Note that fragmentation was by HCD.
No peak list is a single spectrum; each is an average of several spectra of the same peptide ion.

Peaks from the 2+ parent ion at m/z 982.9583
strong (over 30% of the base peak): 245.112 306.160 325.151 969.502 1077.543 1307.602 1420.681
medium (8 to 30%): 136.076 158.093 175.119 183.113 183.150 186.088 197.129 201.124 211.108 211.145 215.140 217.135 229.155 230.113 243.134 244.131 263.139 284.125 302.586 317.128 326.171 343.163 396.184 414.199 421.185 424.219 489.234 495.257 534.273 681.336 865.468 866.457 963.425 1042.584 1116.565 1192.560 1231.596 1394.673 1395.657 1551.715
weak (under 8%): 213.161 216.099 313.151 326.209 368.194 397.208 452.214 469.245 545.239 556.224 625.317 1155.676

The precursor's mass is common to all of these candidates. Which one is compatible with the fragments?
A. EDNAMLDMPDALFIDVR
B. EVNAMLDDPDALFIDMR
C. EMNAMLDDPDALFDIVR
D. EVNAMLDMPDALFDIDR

The peptide is EVNAMLDDPDALFIDMR (B).

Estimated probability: 0.99
Matched peaks:
mz,ion
175.12,y1+
306.16,y2+
421.19,y3+
534.27,y4+
681.34,y5+
865.47,y7+
1077.54,y9+
1192.56,y10+
1307.60,y11+
1420.68,y12+
1551.72,y13+
343.16,b3+
414.20,b4+
545.24,b5+
158.09,y1-NH3+
211.11,b2-H2O+
325.15,b3-H2O+
396.18,b4-H2O+
201.12,a2+
186.09,int(NA)
284.13,int(PDA)
317.13,int(NAM)
397.21,int(PDAL)
866.46,y7+ iso1